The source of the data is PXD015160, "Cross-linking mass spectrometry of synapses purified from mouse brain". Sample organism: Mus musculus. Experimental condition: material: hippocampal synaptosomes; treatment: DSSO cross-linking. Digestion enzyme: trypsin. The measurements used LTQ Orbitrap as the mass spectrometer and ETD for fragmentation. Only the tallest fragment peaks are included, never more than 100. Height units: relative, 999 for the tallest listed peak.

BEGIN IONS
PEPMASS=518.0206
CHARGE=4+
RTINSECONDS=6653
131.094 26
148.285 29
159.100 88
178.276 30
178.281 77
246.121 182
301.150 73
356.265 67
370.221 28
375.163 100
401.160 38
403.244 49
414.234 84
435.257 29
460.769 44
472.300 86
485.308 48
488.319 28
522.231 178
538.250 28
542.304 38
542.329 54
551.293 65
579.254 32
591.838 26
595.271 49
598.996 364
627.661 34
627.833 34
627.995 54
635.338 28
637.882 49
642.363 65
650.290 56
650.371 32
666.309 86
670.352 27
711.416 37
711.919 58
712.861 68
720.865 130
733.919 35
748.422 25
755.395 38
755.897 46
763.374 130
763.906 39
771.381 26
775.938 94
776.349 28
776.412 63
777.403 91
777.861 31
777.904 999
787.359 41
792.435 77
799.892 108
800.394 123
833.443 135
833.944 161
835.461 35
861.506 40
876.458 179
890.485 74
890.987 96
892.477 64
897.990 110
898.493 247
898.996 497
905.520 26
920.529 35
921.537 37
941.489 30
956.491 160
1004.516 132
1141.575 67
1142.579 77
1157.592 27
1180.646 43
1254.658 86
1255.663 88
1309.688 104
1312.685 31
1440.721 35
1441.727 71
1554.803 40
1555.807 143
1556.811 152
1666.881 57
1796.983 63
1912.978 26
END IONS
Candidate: HMDLC(+57.02)LTVVDRSPGSLIR
Assignment confidence: probable, 90%
Other contenders: none found
Modified residues: carbamidomethylation on C5
Formula: C87H149N27O27S2
Backbone bonds with an ion: 8 of 17
Organism: Mus musculus
Residues whose order the peaks leave open: H1-D3, L4-L6, V9-D10, R11-P13, S15-I17
Identified fragments:
488.319	y4+
159.100	z1+
472.300	z4+
435.257	z8++
542.304	z10++
591.838	z11++
642.363	z12++
835.461	z15++
401.160	c3+
787.359	c6+
771.381	c13++
799.892	c14++
956.491	c17++
800.394	c14++ 13C